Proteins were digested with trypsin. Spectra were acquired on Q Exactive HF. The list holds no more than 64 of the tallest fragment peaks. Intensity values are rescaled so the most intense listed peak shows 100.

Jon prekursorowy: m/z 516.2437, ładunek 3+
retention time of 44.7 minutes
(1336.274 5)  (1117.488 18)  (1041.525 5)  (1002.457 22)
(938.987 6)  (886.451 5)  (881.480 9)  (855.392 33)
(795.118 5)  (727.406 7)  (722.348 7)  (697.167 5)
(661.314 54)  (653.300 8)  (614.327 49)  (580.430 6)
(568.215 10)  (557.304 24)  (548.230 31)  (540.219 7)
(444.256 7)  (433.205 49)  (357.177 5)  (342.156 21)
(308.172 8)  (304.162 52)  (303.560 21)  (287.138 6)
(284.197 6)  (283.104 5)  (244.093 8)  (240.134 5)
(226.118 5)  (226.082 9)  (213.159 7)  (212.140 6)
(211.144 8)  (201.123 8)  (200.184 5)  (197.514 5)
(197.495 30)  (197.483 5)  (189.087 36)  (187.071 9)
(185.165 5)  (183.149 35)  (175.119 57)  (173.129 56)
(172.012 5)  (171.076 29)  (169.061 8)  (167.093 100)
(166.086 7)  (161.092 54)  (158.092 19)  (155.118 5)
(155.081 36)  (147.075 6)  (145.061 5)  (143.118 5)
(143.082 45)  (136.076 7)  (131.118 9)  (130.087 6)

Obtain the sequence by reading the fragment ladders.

The neutral mass of the precursor (m/z 516.2437, 3+) is 1545.709 Da.

Take water plus a proton (19.018) as the start and read the y series from the C-terminus:
y1 175.119: +156.101 = R
y2 304.162: +129.043 = E
y3 433.205: +129.043 = E
y4 548.230: +115.025 = D
y5 661.314: +113.084 = L/I
y6 855.392: +194.078 = H(+57.02)
y7 1002.457: +147.065 = F
y8 1117.488: +115.031 = D
Intact peptide (MH+) less the final y ion: 429.23 = a gap, not read here

That gives [429.23 Da]DFH[+57.0215]LDEER; these steps do not settle the rest. L is written for L/I.

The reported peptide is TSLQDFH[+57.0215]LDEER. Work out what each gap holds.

Gap 429.23 -> TSLQ (429.222)
Its calculated mass is 1545.706 Da, and the precursor gives 1545.709.

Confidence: high, 90%
Fragment annotation: 158.092 y1-NH3; 161.092 a2; 171.076 b2-H2O; 173.129 int(SL-CO); 175.119 y1; 189.087 b2; 201.123 int(SL); 244.093 int(QD); 287.138 y2-NH3; 304.162 y2; 308.172 int(H[+57.0215]L); 342.156 int(FH[+57.0215]); 357.177 int(LQD); 433.205 y3; 548.230 y4; 661.314 y5; 855.392 y6; 1002.457 y7; 1117.488 y8